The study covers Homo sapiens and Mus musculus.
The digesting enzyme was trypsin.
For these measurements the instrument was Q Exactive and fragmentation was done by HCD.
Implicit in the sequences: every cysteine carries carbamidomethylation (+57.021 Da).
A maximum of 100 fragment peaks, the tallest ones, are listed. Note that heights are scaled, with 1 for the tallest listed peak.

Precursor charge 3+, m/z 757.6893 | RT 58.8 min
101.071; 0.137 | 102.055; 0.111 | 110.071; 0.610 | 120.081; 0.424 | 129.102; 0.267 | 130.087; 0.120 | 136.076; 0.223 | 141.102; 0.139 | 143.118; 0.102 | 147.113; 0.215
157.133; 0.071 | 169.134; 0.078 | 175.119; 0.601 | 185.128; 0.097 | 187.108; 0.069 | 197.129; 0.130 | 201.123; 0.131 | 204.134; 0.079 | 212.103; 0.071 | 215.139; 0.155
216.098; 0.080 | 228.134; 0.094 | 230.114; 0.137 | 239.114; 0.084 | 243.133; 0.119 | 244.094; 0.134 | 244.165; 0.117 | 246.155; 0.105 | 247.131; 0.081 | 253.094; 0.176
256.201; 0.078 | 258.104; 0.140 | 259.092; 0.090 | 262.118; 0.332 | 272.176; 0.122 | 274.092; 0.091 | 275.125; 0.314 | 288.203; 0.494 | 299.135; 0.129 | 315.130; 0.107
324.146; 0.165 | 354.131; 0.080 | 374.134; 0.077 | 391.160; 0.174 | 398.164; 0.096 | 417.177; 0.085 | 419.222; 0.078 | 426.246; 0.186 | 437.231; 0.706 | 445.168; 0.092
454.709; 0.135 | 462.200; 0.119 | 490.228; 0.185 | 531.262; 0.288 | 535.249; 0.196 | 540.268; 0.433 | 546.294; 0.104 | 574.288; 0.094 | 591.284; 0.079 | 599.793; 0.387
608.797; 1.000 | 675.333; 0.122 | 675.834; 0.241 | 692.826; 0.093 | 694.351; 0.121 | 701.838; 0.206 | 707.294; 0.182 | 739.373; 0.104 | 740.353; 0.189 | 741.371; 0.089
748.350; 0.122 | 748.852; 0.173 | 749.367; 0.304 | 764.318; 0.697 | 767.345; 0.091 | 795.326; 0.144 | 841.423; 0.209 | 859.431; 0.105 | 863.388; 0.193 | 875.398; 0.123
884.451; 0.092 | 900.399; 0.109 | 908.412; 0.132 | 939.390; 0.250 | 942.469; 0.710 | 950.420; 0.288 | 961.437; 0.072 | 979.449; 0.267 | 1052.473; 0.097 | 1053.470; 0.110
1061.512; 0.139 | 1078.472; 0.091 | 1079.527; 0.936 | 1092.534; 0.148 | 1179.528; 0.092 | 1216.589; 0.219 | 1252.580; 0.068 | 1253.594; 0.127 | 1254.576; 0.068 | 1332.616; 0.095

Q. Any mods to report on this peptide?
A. None to report.

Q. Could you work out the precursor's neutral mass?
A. 2270.046 Da, found by subtracting 1.00728 from the m/z and multiplying the difference by 3.

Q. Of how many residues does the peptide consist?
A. The peptide is 22 residues long.

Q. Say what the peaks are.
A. 175.119 = y(1)+ +R, 535.249 = y(5)+, 707.294 = y(7)+ +GD, 764.318 = y(8)+ +G, 863.388 = y(9)+ +V, 950.420 = y(10)+ +S, 1078.472 = y(11)+ +Q, 1179.528 = y(12)+ +T, 253.094 = b(2)+ +DH, 795.326 = b(7)+, 398.164 = b(7)++, 908.412 = b(8)+ +L, 454.709 = b(8)++, 979.449 = b(9)+ +A, 490.228 = b(9)++, 1092.534 = b(10)+ +L, 216.098 = y(4)-NH3++, 961.437 = b(9)-H2O+, 101.071 = imm(Q), 102.055 = imm(E), 110.071 = imm(H)

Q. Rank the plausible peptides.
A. DHTPSQELALTQSVGGDSSADR (99%)

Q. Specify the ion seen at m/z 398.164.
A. The peak at m/z 398.164 is b(7)++: the first 7 residues (DHTPSQE), charge 2+.

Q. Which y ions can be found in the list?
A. y1, y5, y7, y8, y9, y10, y11 and y12.